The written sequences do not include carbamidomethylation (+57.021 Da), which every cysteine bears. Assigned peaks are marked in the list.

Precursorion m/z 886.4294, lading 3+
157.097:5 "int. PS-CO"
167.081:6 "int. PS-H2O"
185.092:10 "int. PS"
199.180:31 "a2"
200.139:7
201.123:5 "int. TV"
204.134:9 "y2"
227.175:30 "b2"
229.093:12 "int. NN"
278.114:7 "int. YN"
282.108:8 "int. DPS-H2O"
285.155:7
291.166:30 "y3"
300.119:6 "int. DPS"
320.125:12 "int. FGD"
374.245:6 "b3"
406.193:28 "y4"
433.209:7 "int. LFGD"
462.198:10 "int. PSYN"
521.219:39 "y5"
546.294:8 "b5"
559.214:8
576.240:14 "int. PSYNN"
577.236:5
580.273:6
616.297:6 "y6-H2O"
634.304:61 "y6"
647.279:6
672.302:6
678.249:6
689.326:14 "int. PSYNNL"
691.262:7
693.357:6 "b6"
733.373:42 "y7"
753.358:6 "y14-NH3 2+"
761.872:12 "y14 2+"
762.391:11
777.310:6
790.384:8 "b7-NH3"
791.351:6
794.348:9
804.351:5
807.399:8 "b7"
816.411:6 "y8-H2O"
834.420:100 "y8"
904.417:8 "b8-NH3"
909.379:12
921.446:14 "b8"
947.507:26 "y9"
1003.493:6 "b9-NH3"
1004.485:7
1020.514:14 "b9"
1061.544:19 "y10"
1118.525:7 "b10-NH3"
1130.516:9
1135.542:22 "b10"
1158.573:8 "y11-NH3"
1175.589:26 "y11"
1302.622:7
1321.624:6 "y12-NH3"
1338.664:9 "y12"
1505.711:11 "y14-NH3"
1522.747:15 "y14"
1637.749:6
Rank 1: ILFGDFNNVDPSYNNLTVLDDSGK
ID confidence: 99%
Molecular formula: C118H177N29O41
Precursor error: +0.3 ppm
Explained intensity: 85%
Bonds covered: 19 of 23
Source protein: Prepilin-type N-terminal cleavage/methylation domain-containing protein (Bd2210, Q6ML13)
Species: Bdellovibrio bacteriovorus
Observed mass: 2656.266 Da
Stretches of unproven order: G4-D5, P11-S12, G23-K24

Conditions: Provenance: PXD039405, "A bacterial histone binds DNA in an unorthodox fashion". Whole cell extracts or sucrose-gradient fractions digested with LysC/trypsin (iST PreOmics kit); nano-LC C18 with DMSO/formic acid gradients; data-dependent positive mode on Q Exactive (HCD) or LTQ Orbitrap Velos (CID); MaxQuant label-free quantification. Enzyme used for proteolysis: trypsin. MS/MS fragmentation: HCD.